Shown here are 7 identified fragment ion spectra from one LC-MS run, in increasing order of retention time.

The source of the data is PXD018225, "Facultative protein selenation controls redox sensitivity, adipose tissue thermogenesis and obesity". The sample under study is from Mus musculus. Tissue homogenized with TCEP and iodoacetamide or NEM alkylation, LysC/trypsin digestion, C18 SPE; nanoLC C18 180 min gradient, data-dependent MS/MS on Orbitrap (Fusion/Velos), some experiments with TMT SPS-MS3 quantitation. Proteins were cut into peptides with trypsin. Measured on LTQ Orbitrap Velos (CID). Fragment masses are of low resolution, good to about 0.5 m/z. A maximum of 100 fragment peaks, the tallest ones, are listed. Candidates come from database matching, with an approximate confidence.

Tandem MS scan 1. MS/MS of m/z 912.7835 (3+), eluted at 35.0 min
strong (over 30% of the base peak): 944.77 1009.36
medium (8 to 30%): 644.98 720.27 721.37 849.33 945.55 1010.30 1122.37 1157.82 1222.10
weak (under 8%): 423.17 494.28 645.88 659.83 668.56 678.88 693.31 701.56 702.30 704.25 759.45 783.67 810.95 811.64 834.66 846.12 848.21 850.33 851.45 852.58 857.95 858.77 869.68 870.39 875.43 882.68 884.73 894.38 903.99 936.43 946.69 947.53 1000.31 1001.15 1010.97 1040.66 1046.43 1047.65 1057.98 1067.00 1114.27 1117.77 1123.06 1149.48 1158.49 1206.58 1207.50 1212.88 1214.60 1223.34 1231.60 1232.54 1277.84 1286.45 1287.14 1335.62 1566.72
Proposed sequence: [TMT6plex]-LNEGNSAMANGIEK[TMT6plex]EPEAQEM[Oxidation]
Assignment confidence: 0.99
Calculated mass: 2735.3148 Da
Mass error: +5.1 ppm
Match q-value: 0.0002
Protein: Septin-9 (Septin9, Q80UG5)
Identified fragments:
* 494.28 = y(4)
* 644.98 = b(11)++
* 720.27 = y(6)
* 721.37 = y(6) isotope
* 846.12 = y(13)++
* 849.33 = y(7)
* 850.33 = y(7) isotope
* 944.77 = b(14)++
* 1009.36 = b(15)++
* 1046.43 = b(8)
* 1122.37 = b(17)++
* 1157.82 = b(18)++
* 1206.58 = y(8)
* 1207.50 = y(8) isotope
* 1222.10 = b(19)++
* 1231.60 = b(10)
* 1286.45 = b(20)++
* 1335.62 = y(9)

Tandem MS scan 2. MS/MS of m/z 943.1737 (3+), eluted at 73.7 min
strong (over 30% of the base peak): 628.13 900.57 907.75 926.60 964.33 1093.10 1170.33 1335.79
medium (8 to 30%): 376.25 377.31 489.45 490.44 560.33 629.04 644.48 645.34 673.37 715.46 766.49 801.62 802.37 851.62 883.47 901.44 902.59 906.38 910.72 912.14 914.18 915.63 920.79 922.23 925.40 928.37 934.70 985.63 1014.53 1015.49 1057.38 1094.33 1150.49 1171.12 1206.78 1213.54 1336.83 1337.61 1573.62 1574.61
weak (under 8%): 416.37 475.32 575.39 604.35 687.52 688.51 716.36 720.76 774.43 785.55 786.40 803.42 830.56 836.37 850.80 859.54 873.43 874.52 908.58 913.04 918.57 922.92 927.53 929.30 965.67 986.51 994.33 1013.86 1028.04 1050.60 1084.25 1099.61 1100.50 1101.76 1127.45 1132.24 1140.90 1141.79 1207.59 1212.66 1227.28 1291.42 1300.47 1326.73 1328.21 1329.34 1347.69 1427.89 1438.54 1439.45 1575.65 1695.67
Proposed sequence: [TMT6plex]-GEIDASVPEMEADLRGPQVDIK[TMT6plex]
Assignment confidence: 0.99
Calculated mass: 2826.4839 Da
Mass error: +5.4 ppm
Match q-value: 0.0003
Protein: AHNAK nucleoprotein (Ahnak, E9Q616)
Identified fragments:
* 376.25 = y(1)
* 489.45 = y(2)
* 490.44 = y(2) isotope
* 604.35 = y(3)
* 628.13 = y(9)++
* 644.48 = b(4)
* 645.34 = b(4) isotope
* 715.46 = b(5)
* 785.55 = y(12)++
* 883.47 = b(7)-H2O
* 915.63 = y(14)++
* 922.23 = b(15)++
* 928.37 = y(6)
* 929.30 = y(6) isotope
* 964.33 = y(15)++
* 985.63 = y(7)
* 986.51 = y(7) isotope
* 1057.38 = y(17)++
* 1127.45 = b(9)
* 1150.49 = y(19)++
* 1170.33 = b(20)++
* 1206.78 = y(20)++
* 1573.62 = b(13)
* 1574.61 = b(13) isotope

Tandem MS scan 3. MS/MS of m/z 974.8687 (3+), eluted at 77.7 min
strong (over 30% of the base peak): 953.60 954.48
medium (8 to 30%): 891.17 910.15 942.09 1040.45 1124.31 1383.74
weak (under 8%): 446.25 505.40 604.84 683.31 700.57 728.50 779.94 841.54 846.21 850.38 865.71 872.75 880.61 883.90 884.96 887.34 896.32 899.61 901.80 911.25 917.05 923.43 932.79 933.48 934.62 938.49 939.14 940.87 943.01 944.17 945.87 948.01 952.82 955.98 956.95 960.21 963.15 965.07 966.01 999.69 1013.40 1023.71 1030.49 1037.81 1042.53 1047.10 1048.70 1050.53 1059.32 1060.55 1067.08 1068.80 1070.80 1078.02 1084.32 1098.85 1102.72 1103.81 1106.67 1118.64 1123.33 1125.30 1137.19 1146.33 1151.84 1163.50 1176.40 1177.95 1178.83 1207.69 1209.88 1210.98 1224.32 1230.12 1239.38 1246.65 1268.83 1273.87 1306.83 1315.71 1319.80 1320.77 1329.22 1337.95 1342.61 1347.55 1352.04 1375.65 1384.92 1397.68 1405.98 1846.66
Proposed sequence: [TMT6plex]-TDGALLVNAM[Oxidation]FFK[TMT6plex]PHWDEK[TMT6plex]
Assignment confidence: 0.99
Calculated mass: 2921.5718 Da
Mass error: +4.3 ppm
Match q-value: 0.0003
Protein: Serpin H1 (Serpinh1, P19324)
Identified fragments:
* 846.21 = y(9)++
* 942.09 = b(13)++
* 1013.40 = b(8)
* 1040.45 = y(6)
* 1084.32 = b(9)
* 1397.68 = y(7)

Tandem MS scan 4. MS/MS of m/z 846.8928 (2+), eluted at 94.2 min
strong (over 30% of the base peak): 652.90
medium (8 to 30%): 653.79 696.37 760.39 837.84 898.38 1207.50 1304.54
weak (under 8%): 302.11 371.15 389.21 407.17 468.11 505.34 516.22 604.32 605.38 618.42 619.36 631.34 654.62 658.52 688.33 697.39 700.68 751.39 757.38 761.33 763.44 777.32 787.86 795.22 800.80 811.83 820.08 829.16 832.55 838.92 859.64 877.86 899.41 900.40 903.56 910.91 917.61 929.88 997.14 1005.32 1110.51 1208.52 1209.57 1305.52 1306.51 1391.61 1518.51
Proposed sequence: [Acetyl]-MQSPPPDPLGDC[Nethylmaleimide]LR
Assignment confidence: 0.99
Calculated mass: 1691.7647 Da
Mass error: +3.7 ppm
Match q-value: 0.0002
Protein: Transmembrane protein 120A (Tmem120a, Q8C1E7)
Identified fragments:
* 302.11 = b(2)
* 371.15 = b(3)-H2O
* 389.21 = b(3)
* 516.22 = y(3)
* 604.32 = y(10)++
* 652.90 = y(11)++
* 688.33 = y(5)
* 696.37 = y(12)++
* 751.39 = y(13)-H2O++
* 760.39 = y(13)++
* 837.84 = prec-H2O++
* 898.38 = y(7)
* 899.41 = y(7) isotope
* 1005.32 = b(9)
* 1110.51 = y(9)
* 1207.50 = y(10)
* 1208.52 = y(10) isotope
* 1304.54 = y(11)
* 1305.52 = y(11) isotope
* 1391.61 = y(12)

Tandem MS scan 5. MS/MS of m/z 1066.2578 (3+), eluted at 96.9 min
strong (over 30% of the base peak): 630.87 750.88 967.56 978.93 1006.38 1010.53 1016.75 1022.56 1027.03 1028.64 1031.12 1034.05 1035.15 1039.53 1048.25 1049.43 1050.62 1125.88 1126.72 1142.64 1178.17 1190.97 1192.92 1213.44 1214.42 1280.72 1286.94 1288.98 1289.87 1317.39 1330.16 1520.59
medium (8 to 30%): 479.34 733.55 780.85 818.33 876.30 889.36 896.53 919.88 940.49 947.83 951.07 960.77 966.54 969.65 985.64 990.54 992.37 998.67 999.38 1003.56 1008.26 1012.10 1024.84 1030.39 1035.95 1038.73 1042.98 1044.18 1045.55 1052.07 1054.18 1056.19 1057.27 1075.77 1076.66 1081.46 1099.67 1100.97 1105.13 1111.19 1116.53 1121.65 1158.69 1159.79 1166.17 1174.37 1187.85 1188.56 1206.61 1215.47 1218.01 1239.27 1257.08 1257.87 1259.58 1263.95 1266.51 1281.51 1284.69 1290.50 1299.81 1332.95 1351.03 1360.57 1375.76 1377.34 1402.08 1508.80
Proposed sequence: [Acetyl]-AANSQGNFDGK[TMT6plex]FEALDLAELTK[TMT6plex]K[TMT6plex]
Assignment confidence: 0.90
Calculated mass: 3195.7384 Da
Mass error: +4.1 ppm
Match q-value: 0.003
Protein: FUN14 domain-containing protein 2 (Fundc2, Q9D6K8)
Identified fragments:
* 733.55 = y(2)
* 947.83 = y(4)
* 1028.64 = y(22)+++
* 1076.66 = y(5)
* 1125.88 = y(14)++ or b(19)++
* 1257.08 = y(16)++
* 1375.76 = y(8)
* 1508.80 = b(12)

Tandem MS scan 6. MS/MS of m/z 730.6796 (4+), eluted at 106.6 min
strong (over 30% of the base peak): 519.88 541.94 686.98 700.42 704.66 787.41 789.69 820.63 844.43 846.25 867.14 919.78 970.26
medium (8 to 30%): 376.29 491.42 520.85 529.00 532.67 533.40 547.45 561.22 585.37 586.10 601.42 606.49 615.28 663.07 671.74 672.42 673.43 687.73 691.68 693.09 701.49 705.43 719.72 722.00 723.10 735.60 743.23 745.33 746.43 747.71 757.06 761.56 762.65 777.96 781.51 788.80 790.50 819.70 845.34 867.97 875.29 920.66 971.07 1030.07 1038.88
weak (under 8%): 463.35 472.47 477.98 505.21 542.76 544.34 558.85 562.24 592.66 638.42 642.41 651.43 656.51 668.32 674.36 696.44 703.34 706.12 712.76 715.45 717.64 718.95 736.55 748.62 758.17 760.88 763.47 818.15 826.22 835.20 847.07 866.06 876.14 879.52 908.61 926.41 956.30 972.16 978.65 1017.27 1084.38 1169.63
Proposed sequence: [TMT6plex]-DTDIAVHTFLGIPFAK[TMT6plex]PPVGPLR
Assignment confidence: 0.99
Calculated mass: 2918.6788 Da
Mass error: +3.6 ppm
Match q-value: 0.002
Protein: Pyrethroid hydrolase Ces2e (Ces2e, Q8BK48)
Identified fragments:
* 491.42 = b(7)++
* 541.94 = b(8)++
* 561.22 = b(3)
* 562.24 = b(3) isotope
* 615.28 = b(9)++
* 638.42 = y(6)
* 693.09 = y(17)+++
* 700.42 = b(11)++
* 704.66 = y(11)++
* 735.60 = y(7)
* 736.55 = y(7) isotope
* 745.33 = b(5)
* 757.06 = b(12)++
* 787.41 = y(20)+++
* 789.69 = y(13)++
* 844.43 = b(6)
* 845.34 = b(6) isotope
* 846.25 = y(14)++
* 919.78 = y(15)++
* 970.26 = y(16)++
* 1038.88 = y(17)++

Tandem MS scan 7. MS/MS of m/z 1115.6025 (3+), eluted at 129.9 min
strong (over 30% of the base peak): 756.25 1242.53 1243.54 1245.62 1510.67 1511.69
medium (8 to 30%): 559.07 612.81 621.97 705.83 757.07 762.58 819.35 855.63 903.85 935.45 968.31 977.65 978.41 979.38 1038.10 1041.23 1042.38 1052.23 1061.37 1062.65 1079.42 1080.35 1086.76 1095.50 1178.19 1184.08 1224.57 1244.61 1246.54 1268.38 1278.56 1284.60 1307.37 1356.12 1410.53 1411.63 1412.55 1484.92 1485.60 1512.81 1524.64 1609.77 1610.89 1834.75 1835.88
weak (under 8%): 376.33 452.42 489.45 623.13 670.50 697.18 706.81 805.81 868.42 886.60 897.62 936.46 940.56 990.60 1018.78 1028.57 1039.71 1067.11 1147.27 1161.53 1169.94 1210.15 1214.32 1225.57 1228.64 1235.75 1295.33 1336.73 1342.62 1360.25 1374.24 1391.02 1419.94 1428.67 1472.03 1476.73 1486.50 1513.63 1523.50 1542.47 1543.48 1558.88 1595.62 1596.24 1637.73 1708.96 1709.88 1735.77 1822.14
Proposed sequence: [TMT6plex]-YELC[Nethylmaleimide]DTYPALLVVPANIPDEELK[TMT6plex]R
Assignment confidence: 0.99
Calculated mass: 3343.7780 Da
Mass error: +2.3 ppm
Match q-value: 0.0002
Identified fragments:
* 705.83 = b(9)++
* 756.25 = y(18)+++
* 868.42 = b(12)++
* 968.31 = y(15)++
* 978.41 = b(5)
* 1052.23 = y(17)++
* 1061.37 = b(6)-H2O
* 1079.42 = b(6)
* 1184.08 = y(19)++
* 1228.64 = y(8)
* 1242.53 = b(7)
* 1243.54 = b(7) isotope
* 1342.62 = y(9)
* 1356.12 = y(21)++
* 1410.53 = b(9)
* 1411.63 = b(9) isotope
* 1412.55 = y(22)++
* 1476.73 = y(23)++
* 1510.67 = y(11)
* 1511.69 = y(11) isotope
* 1523.50 = b(10)
* 1609.77 = y(12)
* 1610.89 = y(12) isotope
* 1708.96 = y(13)
* 1709.88 = y(13) isotope
* 1735.77 = b(12)
* 1834.75 = b(13)
* 1835.88 = b(13) isotope